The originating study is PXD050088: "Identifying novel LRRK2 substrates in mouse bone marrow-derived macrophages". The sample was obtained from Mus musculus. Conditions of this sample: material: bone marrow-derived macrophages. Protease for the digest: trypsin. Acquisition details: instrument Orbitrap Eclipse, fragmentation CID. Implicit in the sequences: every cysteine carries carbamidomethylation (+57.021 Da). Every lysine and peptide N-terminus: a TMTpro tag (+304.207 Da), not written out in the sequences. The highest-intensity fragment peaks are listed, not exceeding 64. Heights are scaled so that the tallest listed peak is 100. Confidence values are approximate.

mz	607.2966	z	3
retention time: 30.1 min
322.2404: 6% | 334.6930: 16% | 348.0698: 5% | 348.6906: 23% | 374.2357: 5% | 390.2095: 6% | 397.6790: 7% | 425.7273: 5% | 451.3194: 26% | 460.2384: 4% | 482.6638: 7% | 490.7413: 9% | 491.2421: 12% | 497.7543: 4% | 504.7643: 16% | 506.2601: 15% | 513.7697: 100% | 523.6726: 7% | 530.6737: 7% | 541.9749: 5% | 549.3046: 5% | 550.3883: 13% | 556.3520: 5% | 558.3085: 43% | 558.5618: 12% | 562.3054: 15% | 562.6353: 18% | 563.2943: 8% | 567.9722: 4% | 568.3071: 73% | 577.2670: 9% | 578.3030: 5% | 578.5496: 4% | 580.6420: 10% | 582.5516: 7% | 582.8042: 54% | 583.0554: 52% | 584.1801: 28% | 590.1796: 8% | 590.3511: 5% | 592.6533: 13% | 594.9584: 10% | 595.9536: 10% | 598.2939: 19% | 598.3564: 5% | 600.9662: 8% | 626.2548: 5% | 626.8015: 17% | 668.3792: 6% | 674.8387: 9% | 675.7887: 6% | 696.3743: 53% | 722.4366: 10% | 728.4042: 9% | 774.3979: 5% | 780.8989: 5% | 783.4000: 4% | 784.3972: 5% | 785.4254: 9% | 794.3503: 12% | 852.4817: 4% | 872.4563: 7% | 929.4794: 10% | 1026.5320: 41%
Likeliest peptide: S(+79.97)AGGHPGSGPQLGTGR
Assignment confidence: confident, 99%
PTMs: phosphorylation on S1 | Precursor error: -1.0 ppm | Source protein: PDZ domain-containing protein GIPC1 (Gipc1, Q9Z0G0) | Residues: 225-240 | Taxon: Mus musculus | Residues whose order the peaks leave open: A2-H5, P10-L12, G13-R16
Fragment ions:
y11++: 513.7697
b5-H3PO4+: 696.3743
y11+: 1026.5320
b5-H3PO4++: 348.6906
y11-H2O++: 504.7643
b5+: 794.3503
y10+: 929.4794
y8+: 785.4254
y7+: 728.4042
y15++: 674.8387
y9+: 872.4563
b5++: 397.6790
y4+: 390.2095
b7-H3PO4++: 425.7273
b15-H3PO4++: 774.3979
b9-H3PO4++: 497.7543